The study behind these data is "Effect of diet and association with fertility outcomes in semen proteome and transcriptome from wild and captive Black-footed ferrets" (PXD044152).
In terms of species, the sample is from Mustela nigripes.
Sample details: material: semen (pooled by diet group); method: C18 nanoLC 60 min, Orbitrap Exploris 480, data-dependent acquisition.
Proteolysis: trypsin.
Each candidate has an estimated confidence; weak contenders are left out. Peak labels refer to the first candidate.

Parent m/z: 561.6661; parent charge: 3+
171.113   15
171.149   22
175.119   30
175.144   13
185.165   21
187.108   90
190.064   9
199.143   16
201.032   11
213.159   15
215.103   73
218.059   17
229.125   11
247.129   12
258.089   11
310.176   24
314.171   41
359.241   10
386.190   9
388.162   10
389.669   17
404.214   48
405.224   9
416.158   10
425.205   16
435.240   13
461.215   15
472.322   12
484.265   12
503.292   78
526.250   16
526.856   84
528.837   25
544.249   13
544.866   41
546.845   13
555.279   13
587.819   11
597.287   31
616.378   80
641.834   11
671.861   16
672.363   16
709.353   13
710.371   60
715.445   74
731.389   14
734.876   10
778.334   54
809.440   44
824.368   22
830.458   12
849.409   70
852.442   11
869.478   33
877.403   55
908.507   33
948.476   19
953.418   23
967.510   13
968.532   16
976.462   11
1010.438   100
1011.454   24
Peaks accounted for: 175.12 y1 +R | 503.29 y5 | 616.38 y6 +I | 715.45 y7 +V | 187.11 b2 +VS | 869.48 b8 | 435.24 b8++ | 968.53 b9 +V | 852.44 b8-NH3 | 555.28 int. PTLNE
Candidates:
* VSKPTLNEVVIVSAAR (90%)
PTMs: none
Theoretical neutral mass: 1681.9727 Da
Error: +2.3 ppm
Intensity explained: 25%
Cleavages seen: 6 of 15
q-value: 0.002
Measured neutral mass: 1681.976 Da